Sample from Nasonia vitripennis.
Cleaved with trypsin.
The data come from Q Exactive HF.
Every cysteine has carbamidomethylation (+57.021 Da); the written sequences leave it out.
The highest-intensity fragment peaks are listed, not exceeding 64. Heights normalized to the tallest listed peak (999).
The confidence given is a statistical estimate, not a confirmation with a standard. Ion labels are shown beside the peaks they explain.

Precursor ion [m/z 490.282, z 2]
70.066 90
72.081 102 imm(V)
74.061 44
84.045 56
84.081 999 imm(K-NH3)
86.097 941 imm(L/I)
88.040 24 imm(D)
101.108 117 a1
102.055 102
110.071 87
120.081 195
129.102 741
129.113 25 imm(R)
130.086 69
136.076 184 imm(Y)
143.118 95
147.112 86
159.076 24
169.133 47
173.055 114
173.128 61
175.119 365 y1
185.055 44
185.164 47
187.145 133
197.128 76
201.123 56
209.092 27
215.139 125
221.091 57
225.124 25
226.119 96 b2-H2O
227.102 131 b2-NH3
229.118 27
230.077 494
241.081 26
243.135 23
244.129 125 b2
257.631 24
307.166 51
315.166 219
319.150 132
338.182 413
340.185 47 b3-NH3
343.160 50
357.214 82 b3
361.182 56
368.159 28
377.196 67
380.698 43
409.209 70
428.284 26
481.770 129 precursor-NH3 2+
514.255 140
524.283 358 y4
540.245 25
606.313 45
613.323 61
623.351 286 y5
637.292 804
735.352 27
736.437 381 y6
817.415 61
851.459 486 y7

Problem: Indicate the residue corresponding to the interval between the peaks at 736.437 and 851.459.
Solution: A residue mass of 115.027, that of aspartate (D), matches the observed gap of 115.022.

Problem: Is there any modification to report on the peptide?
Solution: No, nothing to report.

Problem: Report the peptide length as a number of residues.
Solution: Its length is 8 residues.

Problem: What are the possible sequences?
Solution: KDLVSYVR
Certainty: 0.99
Another precursor seems to contribute: DGGIPSDYR/2 at m/z 490.23, with b2 173.055, b3 230.077, y2 338.182, b4 343.160, y4 540.245, y5 637.292